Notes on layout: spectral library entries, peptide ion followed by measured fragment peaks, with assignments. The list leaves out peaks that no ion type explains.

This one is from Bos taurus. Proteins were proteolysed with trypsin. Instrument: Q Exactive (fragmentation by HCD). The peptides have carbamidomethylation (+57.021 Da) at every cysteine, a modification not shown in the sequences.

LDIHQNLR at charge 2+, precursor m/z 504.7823
175.119: 25 y1
201.123: 17 a2
229.118: 20 b2
240.134: 7 b4^2
288.202: 6 y2
334.185: 100 y5^2
382.213: 5 y6-17^2
390.728: 50 y6^2
402.246: 14 y3
439.731: 6 y7-17^2
448.243: 30 y7^2
451.264: 10 a4
479.260: 6 b4
513.276: 7 y4-17
530.305: 69 y4
667.363: 63 y5
780.447: 17 y6
895.467: 11 y7
Certainty: confident

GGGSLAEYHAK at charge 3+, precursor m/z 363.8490
147.113: 71 y1
172.073: 7 b3
201.123: 36 y2-17
218.150: 14 y2
240.134: 32 GSL-18 internal
241.094: 7 b4-18
258.145: 42 GSL internal
259.640: 8 y4^2
315.158: 7 y5-18^2
355.209: 23 y3
359.680: 48 y6^2
416.222: 16 y7^2
430.174: 13 EYH internal
501.210: 19 AEYH internal
518.272: 43 y4
629.309: 17 y5-18
647.311: 49 y5
718.352: 100 y6
Certainty: confident